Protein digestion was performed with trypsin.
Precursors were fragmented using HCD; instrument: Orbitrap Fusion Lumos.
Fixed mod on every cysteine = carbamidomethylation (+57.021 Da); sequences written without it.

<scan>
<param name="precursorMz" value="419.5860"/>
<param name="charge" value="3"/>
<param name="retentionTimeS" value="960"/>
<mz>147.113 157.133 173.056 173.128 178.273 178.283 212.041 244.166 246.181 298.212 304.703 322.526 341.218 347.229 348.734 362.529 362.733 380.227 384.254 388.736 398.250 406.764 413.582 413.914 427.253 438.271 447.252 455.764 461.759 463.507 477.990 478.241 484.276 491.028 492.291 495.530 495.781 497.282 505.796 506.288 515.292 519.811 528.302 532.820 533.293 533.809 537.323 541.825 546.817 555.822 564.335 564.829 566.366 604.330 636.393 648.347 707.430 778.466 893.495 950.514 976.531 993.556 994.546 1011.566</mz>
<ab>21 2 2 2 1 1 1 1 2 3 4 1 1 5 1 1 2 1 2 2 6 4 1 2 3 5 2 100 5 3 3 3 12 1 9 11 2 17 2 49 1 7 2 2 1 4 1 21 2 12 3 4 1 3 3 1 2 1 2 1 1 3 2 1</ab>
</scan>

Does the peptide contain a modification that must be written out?
No, none to report.

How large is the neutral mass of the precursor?
From (m/z − 1.00728) × 3 we get 1255.736 Da.

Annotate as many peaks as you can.
y1+ +K 147.113
y2+ +V 246.181
y3+ +T 347.229
y5+ +AD 533.293
y6+ +A 604.330
b7++ 362.733
b8++ +A 398.250
b9++ +D 455.764
b10+ +T 1011.566
b10++ 506.288
b11++ +V 555.822
y10-NH3++ 528.302
b5-NH3+ 537.323
b6-NH3+ 636.393
b7-NH3+ 707.430
b8-NH3+ 778.466
b9-NH3+ 893.495
b9-NH3++ 447.252
b10-H2O+ 993.556
b10-NH3+ 994.546
b10-H2O++ 497.282
b11-H2O++ 546.817
a2+ 157.133
parent-H2O+++ 413.582
parent-NH3+++ 413.914

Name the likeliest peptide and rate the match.
AIRRGVAADTVK, probability 99%